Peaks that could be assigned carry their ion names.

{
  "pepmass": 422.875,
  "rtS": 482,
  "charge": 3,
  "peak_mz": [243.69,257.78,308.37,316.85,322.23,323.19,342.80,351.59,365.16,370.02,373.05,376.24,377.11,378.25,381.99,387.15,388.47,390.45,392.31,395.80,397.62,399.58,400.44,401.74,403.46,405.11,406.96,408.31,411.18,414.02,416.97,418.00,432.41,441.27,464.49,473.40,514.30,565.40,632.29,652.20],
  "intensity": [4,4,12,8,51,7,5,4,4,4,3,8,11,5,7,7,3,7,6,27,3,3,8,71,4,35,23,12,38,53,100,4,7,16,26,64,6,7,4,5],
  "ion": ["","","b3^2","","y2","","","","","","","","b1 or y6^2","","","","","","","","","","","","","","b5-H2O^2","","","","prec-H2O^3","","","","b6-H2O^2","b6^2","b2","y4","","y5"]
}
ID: (tmt)-M(ox)HTSQDFR (prob. 95%)
Modifications: a TMT 6/10/11-plex tag on the N-terminus and oxidation on M1; Monoisotopic mass: 1265.6026 Da; Intensity explained: 45%; Backbone bonds with an ion: 4 of 7; Source protein: Protein CEBPZOS (CEBPZOS, A8MTT3)

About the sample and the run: Source species: Homo sapiens. Conditions of this sample: run type: fraction series; material: hiPSC-derived pancreatic endocrine cells and adult pancreatic islets (mixed in TMT pool); extract: basic pH reversed-phase peptide fraction. Protein cleavage by trypsin. Instrument: Orbitrap Fusion (fragmentation by CID). Fragments were measured at unit resolution, so match them within 0.5 m/z.